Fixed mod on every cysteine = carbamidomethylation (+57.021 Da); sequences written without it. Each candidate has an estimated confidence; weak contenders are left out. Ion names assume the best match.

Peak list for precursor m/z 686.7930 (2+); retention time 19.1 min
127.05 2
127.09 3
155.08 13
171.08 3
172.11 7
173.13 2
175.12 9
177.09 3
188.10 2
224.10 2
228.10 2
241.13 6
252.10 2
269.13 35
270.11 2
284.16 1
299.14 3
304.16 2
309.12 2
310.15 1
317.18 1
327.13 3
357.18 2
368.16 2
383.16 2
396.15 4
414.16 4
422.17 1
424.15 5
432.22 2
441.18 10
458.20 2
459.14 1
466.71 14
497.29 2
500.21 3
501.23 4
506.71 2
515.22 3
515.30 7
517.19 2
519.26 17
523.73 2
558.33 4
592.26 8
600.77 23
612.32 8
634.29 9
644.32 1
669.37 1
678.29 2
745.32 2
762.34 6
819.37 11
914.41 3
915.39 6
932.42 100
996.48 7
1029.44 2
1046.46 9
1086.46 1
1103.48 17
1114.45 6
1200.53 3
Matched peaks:
y1 175.12
y2 304.16
y3 432.22
y4 519.26
y5 634.29
y6 762.34
y7 819.37
y8 932.42
y8++ 466.71
y9 1046.46
y9++ 523.73
y10 1103.48
y11 1200.53
y11++ 600.77
b3 270.11
b4 327.13
b5 441.18
y6-NH3 745.32
y8-H2O 914.41
y8-NH3 915.39
y8-NH3++ 458.20
y9-NH3 1029.44
y9-NH3++ 515.22
y10-NH3 1086.46
y11-NH3++ 592.26
b3-H2O 252.10
b4-H2O 309.12
b5-NH3 424.15
a4 299.14
parent-NH3++ 678.29
int(PG-CO) 127.09
int(PG) 155.08
int(P(+15.99)G) 171.08
int(NP(+15.99)) 228.10
int(PGN) 269.13
int(P(+15.99)GQD) 414.16
Hits:
1. GDPGNP(+15.99)GQDSQER [0.90]
Modified residues: oxidation on P6
Molecular formula: C52H81N19O25
Precursor mass error: +4.6 ppm
Share of listed intensity explained: 79%
Source protein: Collagen alpha-3(VI) chain (COL6A3, P12111)
Protein positions: 2155-2167
Species: Homo sapiens
Observed mass: 1371.571 Da
Residues whose order the peaks leave open: G1-D2

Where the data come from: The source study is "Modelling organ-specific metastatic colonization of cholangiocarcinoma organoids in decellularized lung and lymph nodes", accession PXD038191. Source organism: Homo sapiens. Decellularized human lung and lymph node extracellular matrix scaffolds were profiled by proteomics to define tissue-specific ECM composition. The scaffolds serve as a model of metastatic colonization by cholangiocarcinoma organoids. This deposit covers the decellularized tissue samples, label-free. Recorded for this sample: material: decellularized lung tissue. Digestion protease: trypsin. Setup: Orbitrap Fusion Lumos, HCD.